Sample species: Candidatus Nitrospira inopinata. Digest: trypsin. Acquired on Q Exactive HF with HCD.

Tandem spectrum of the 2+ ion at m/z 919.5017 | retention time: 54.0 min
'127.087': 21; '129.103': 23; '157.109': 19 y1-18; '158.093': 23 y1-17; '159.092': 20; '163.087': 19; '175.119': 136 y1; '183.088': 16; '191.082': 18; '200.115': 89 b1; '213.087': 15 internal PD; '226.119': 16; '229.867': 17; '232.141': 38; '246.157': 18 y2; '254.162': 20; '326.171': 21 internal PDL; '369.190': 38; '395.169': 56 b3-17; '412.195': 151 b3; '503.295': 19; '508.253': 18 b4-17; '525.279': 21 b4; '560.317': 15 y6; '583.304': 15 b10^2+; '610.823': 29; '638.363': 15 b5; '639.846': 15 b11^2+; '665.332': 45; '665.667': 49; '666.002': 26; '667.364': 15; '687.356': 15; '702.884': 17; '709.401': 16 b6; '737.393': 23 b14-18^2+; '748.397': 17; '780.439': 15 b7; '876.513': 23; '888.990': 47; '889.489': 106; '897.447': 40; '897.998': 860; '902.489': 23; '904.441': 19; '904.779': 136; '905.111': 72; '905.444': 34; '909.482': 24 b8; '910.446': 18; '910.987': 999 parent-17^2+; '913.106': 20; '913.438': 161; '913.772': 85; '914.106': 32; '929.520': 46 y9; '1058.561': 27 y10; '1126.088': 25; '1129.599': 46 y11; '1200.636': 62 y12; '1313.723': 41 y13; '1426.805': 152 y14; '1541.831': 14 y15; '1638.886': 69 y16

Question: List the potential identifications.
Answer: [Carbamyl]-RPDLLAAEQQLAAATAR
Conf.: 0.90

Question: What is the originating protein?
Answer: Outer membrane protein OprM (oprM, A0A0S4KS28), residues 279 to 295.

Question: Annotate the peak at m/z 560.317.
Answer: m/z 560.317 is identified as y6, representing the last 6 residues (AAATAR), charge 1+.

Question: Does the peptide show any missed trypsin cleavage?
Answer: No missed sites.

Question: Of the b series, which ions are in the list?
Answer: b1, b3, b4, b5, b6, b7, b8, b10 and b11.